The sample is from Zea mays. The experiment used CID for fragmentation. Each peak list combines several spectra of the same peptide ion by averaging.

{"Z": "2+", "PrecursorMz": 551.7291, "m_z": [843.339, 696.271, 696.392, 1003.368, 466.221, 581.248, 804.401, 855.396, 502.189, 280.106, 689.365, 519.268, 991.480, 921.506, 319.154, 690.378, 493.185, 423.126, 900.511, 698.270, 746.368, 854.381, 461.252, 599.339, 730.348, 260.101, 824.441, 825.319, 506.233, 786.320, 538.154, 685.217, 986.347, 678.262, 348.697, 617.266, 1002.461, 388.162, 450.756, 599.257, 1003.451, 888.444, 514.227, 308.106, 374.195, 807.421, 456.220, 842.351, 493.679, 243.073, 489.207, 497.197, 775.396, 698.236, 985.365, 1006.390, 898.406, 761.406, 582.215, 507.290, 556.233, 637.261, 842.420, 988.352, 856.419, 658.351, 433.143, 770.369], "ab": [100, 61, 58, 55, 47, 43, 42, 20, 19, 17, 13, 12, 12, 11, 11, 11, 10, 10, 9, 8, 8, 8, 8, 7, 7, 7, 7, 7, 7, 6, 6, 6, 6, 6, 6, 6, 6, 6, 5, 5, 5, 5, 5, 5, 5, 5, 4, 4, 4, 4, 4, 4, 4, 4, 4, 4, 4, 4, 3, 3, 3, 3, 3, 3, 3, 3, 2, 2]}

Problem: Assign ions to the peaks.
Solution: y3+ +GDK 319.154 | y4+ +F 466.221 | y5+ +N[Deamidated] 581.248 | y6+ +D 696.271 | y7+ +F 843.339 | y8+ +C[Carbamidomethyl] 1003.368 | y8++ 502.189 | b2+ +VC[Carbamidomethyl] 260.101 | y6-H2O+ 678.262 | y7-H2O+ 825.319 | y8-H2O+ 985.365 | y8-NH3+ 986.347 | y8-H2O++ 493.185 | y8-NH3++ 493.679 | int(C[Carbamidomethyl]F-CO) 280.106 | int(C[Carbamidomethyl]F) 308.106 | int(C[Carbamidomethyl]FD) 423.126 | int(C[Carbamidomethyl]FDN[Deamidated]) 538.154

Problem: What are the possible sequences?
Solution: VC[Carbamidomethyl]FDN[Deamidated]FGDK
Match probability: 0.99

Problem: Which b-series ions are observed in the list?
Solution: b2.